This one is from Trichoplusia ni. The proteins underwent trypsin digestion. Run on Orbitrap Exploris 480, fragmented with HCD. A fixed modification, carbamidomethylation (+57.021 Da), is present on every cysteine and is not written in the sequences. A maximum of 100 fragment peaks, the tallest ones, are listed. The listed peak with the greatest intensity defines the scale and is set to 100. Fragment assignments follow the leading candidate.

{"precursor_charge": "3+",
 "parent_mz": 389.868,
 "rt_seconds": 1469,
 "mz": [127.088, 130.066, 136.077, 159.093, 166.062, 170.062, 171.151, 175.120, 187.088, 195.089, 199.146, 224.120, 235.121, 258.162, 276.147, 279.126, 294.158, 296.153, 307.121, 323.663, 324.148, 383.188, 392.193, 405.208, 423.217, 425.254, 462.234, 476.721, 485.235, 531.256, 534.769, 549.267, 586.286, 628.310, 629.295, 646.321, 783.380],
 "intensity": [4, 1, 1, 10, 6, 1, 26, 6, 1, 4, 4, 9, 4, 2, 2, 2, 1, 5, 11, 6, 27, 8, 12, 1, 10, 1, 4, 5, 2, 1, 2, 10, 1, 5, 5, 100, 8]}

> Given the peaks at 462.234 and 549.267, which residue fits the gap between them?
The observed gap, 87.033, agrees with the residue mass of serine (S), 87.032.

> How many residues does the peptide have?
Length: 10 residues.

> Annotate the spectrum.
y1 at 175.120, y3 at 405.208, y4 at 462.234, y5 at 549.267, y6 at 646.321, y6(2+) at 323.663, y7 at 783.380, y7(2+) at 392.193, y8(2+) at 485.235, y9(2+) at 534.769, b2 at 199.146, y5-18 at 531.256, y6-18 at 628.310, y6-17 at 629.295, y7-18(2+) at 383.188, y8-17(2+) at 476.721, a2 at 171.151, internal HP at 235.121, internal WH-28 at 296.153, internal WH at 324.148, internal VWH at 423.217, W immonium at 159.093

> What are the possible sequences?
VVWHPSGTER (99%)

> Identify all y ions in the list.
y1, y3, y4, y5, y6, y7, y8 and y9.

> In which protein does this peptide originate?
(E3-independent) E2 ubiquitin-conjugating enzyme (LOC113508721, A0A7E5X590), residues 60 to 69.

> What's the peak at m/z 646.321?
At m/z 646.321 the ion is y6, which denotes the last 6 residues (PSGTER), charge 1+.

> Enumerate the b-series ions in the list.
b2.